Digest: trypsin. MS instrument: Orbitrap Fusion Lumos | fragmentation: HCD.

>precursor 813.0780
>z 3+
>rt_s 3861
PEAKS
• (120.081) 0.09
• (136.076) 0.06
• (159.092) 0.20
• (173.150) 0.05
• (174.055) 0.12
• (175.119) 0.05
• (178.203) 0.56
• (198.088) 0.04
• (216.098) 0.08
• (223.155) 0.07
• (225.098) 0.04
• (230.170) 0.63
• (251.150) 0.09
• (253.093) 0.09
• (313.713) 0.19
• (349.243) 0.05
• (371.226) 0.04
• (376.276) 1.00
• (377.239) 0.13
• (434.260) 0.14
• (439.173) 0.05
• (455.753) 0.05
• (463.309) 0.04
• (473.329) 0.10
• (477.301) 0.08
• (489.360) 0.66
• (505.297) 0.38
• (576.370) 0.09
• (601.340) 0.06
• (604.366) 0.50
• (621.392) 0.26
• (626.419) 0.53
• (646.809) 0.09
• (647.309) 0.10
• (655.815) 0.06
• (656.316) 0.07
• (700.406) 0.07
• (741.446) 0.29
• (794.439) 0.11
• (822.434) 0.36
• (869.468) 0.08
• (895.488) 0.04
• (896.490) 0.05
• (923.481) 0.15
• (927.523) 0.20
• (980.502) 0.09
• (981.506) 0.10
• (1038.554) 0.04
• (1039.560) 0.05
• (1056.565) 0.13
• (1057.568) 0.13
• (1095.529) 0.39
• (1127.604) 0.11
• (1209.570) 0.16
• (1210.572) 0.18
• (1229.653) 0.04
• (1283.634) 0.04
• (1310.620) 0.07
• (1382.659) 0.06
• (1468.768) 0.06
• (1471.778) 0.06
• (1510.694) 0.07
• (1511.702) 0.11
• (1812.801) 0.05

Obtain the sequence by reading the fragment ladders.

Since the precursor at m/z 813.0780 has charge 3+, its neutral mass is 2436.212 Da.

y series, C-terminal residue first, counted from water plus a proton (19.018):
y1 376.276: +357.258 = K(+229.16)
y2 489.360: +113.084 = L/I
y3 626.419: +137.059 = H
y4 741.446: +115.027 = D
y5 927.523: +186.077 = W
y6 1056.565: +129.042 = E
y7 1127.604: +71.039 = A
Subtracting the last y ion from MH+: 1309.62 = residues not identified by this step

The b ladder begins at 1.007 (a proton) and is read from the N-terminus:
b1 377.239: +376.232 = F with the terminal +229.16
b2 434.260: +57.021 = G
b3 505.297: +71.037 = A
b4 604.366: +99.069 = V
b(n) 822.434: +218.068 = a gap that may be A + M(+15.99), or M + S (this step gives no order)
b(n) 923.481: +101.047 = T
b(n) 980.502: +57.021 = G
b(n) 1095.529: +115.027 = D
b(n) 1209.570: +114.041 = N
b(n) 1310.620: +101.050 = T
b(n) 1510.694: +200.074 = a gap that may be A + E (this step gives no order)

What the steps support is [TMT6plex]-FGAV[gap 218.068]TGDNTAEWDHLK[TMT6plex]; they leave the rest open. Each L may be isoleucine.

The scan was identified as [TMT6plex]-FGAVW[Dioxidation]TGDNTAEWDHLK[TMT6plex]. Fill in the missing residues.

W[Dioxidation] weighs 218.069, for the gap of 218.068.
The peptide's calculated mass is 2436.212 Da.

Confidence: probable
Fragment ions: 376.276 y1+ | 489.360 y2+ | 626.419 y3+ | 313.713 y3++ | 741.446 y4+ | 371.226 y4++ | 927.523 y5+ | 1056.565 y6+ | 1127.604 y7+ | 377.239 b1+ | 434.260 b2+ | 505.297 b3+ | 604.366 b4+ | 822.434 b5+ | 923.481 b6+ | 980.502 b7+ | 1095.529 b8+ | 1209.570 b9+ | 1310.620 b10+ | 1510.694 b12+ | 455.753 y5-NH3++ | 1038.554 y6-H2O+ | 349.243 a1+ | 477.301 a3+ | 576.370 a4+ | 794.439 a5+ | 895.488 a6+ | 198.088 int. NT-H2O | 216.098 int. NT | 223.155 int. HL-CO | 225.098 int. DH-CO | 251.150 int. HL | 253.093 int. DH | 439.173 int. WDH | 120.081 immonium F | 159.092 immonium W | 230.170 tag ion | 981.506 b7+ 13C | 1039.560 y6-H2O+ 13C | 1057.568 y6+ 13C | 1210.572 b9+ 13C | 1511.702 b12+ 13C